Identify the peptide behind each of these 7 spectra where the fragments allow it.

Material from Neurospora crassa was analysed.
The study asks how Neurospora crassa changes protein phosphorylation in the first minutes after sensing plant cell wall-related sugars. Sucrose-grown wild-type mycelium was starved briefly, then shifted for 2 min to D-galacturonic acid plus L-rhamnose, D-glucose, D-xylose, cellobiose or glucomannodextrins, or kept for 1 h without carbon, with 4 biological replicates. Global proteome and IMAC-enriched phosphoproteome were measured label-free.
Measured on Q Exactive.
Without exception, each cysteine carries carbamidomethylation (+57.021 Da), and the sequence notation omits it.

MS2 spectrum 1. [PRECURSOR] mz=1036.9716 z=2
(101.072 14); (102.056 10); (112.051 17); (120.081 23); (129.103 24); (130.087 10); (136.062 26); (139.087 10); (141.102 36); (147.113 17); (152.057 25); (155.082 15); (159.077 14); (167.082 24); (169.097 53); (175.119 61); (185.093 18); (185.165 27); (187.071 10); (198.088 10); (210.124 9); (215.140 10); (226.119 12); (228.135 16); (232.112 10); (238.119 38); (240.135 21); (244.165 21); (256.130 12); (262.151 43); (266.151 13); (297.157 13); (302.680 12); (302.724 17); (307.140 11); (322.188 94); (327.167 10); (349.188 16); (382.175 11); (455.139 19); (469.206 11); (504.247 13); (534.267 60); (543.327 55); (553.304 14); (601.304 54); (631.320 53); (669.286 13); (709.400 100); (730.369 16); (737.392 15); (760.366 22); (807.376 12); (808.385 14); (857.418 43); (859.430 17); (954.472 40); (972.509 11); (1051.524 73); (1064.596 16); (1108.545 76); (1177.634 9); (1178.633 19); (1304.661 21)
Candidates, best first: {"LNSSAES[Phospho]PVGPPPPEPDFR": "probable, 85%", "LNS[Phospho]SAESPVGPPPPEPDFR": "unlikely, 5%", "LNSS[Phospho]AESPVGPPPPEPDFR": "unlikely, 5%"}
Localization is not certain.
Precursor mass error: +1.7 ppm
Backbone bonds with an ion: 10 of 18
Identified fragments, taking the likeliest candidate:
102.06: imm E
120.08: imm F
175.12: y1
210.12: b2-H2O
228.14: b2
297.16: b3-H2O
322.19: y2
349.19: int GPPP
534.27: y4
760.37: y6
857.42: y7
954.47: y8
1051.52: y9
1108.55: y10
1304.66: y12

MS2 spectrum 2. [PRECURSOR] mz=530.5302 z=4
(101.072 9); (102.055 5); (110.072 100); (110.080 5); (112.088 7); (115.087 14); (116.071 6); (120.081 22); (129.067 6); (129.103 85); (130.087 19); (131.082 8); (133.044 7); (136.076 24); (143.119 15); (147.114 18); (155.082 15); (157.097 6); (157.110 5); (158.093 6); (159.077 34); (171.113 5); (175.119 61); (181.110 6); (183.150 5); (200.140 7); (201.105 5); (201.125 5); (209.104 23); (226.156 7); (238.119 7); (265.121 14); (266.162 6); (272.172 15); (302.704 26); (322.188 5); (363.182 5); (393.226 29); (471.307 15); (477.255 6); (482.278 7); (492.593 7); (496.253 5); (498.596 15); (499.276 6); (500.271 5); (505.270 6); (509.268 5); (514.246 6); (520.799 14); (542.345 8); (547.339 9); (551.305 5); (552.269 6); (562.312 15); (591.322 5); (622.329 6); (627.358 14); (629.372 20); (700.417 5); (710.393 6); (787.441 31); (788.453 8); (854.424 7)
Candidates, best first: {"TGLGTSRPKT[Phospho]PGVSASAAKPR": "probable, 90%", "TGLGTS[Phospho]RPKTPGVSASAAKPR": "unlikely, 5%"}
Localization is not certain.
Precursor mass error: -1.4 ppm
Backbone bonds with an ion: 10 of 20
Identified fragments, taking the likeliest candidate:
112.09: imm R-NH3
131.08: a2
157.11: y1-H2O
158.09: y1-NH3
159.08: b2
175.12: y1
272.17: y2
471.31: y4
505.27: y20++++
520.80: y11++
542.35: y5
562.31: y12-H3PO4++
629.37: y6
700.42: y7
787.44: y8
788.45: y8 M+1

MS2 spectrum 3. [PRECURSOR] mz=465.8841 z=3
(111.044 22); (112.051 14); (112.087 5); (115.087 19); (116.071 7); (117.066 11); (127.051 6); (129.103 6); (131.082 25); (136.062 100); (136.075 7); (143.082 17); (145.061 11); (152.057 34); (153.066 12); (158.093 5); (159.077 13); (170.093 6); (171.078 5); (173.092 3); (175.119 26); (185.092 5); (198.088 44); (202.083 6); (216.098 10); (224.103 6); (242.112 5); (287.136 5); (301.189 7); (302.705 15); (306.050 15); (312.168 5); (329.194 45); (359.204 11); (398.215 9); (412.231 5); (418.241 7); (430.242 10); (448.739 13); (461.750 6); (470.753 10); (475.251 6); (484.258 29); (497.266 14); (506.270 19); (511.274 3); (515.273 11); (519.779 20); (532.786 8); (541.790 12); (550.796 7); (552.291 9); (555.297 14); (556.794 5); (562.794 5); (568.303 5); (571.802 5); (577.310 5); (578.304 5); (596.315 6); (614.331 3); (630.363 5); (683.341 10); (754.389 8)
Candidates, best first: {"GSAAATSRPTS[Phospho]PGR": "probable, 85%"}
Precursor mass error: +0.1 ppm
Backbone bonds with an ion: 5 of 13
Identified fragments:
112.09: imm R-NH3
117.07: a2
127.05: b2-H2O
145.06: b2
158.09: y1-NH3
175.12: y1
198.09: b3-H2O
216.10: b3
287.14: b4
312.17: y3-NH3
329.19: y3
398.22: y4-H3PO4
470.75: y9-H3PO4++
506.27: y10-H3PO4++
541.79: y11-H3PO4++
577.31: y12-H3PO4++
596.32: y6-H3PO4

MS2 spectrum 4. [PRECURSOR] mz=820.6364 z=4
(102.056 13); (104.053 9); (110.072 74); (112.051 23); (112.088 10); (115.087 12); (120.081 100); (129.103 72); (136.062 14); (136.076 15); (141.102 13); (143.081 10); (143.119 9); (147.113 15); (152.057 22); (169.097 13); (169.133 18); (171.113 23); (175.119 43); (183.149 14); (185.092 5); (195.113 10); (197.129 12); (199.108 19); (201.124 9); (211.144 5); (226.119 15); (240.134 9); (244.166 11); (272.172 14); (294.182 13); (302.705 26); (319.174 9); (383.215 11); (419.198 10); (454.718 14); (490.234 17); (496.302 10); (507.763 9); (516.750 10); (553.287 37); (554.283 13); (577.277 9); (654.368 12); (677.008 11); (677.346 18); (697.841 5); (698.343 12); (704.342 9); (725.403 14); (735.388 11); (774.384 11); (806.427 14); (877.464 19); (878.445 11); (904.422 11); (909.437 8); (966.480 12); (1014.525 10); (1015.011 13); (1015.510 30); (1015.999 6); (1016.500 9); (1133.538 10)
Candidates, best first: no reliable match

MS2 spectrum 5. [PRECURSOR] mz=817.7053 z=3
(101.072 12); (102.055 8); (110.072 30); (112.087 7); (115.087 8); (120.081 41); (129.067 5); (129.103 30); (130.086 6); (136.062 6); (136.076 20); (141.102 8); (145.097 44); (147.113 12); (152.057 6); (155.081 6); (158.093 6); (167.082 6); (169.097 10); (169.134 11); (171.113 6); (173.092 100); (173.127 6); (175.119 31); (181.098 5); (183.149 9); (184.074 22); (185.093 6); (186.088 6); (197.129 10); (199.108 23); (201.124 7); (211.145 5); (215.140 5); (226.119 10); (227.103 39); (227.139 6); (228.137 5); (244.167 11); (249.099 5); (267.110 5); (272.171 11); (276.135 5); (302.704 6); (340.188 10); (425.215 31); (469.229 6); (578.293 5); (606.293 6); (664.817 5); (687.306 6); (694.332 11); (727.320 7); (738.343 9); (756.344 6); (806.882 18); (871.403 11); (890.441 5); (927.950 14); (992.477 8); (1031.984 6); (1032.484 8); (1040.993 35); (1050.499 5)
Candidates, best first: no reliable match

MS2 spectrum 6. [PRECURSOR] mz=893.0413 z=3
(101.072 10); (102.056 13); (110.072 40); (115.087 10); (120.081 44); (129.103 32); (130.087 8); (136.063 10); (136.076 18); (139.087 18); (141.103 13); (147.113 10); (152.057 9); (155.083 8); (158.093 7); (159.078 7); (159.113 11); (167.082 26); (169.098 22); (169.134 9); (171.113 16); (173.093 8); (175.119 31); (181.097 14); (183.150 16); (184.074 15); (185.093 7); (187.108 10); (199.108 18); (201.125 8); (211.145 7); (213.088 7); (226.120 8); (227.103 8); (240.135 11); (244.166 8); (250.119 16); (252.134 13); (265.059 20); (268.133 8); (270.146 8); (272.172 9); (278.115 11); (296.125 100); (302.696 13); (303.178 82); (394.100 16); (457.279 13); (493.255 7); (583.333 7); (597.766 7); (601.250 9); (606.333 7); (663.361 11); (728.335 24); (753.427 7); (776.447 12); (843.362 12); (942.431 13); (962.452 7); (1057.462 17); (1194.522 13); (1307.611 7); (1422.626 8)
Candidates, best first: {"S[Phospho]PEPTATDDFLDLHDVDYFDQR with an M+1 precursor": "confident, 98%"}
Backbone bonds with an ion: 11 of 21
Identified fragments:
101.07: imm Q
102.06: imm E
110.07: imm H
120.08: imm F
136.08: imm Y
155.08: int TA-H2O
158.09: y1-NH3
167.08: b2-H3PO4
171.11: int PT-CO
173.09: int TA
175.12: y1
181.10: int PT-H2O
199.11: int PT
227.10: int PE
252.13: int PTA-H2O
265.06: b2
270.15: int PTA
296.13: b3-H3PO4
303.18: y2
394.10: b3
597.77: y9++
601.25: int PTATDD
728.34: y5
843.36: y6
942.43: y7
1057.46: y8
1194.52: y9
1307.61: y10
1422.63: y11

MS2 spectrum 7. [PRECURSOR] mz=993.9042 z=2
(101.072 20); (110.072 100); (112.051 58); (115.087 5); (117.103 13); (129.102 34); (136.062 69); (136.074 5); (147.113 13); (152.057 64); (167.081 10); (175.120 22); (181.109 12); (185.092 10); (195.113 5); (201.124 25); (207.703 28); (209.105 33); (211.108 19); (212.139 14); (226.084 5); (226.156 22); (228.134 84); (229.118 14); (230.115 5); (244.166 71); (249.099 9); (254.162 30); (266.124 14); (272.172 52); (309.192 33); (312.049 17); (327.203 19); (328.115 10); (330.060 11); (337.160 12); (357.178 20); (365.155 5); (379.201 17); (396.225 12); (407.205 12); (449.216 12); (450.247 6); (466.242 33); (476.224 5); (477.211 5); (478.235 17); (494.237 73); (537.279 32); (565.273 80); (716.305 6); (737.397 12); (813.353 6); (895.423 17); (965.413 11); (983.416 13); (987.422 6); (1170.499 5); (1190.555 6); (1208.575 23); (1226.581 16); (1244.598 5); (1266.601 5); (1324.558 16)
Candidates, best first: {"DIQHAPGS[Phospho]NPSSGFST[Phospho]PK": "likely, 65%", "DIQHAPGSNPS[Phospho]SGFST[Phospho]PK": "unlikely, 10%", "DIQHAPGS[Phospho]NPSSGFS[Phospho]TPK": "unlikely, 10%", "DIQHAPGSNPSS[Phospho]GFST[Phospho]PK": "unlikely, 5%"}
Localization is not certain.
Identified fragments, taking the likeliest candidate:
101.07: imm Q
110.07: imm H
129.10: y1-H2O
147.11: y1
201.12: a2
211.11: b2-H2O
226.16: y2-H2O
229.12: b2
244.17: y2
327.20: y3-H3PO4
337.16: int QHA
357.18: b3
450.25: int IQHA
466.24: a4
476.22: b4-H2O
477.21: b4-NH3
494.24: b4
537.28: a5
565.27: b5
716.31: y6
987.42: y9
1324.56: y13-H3PO4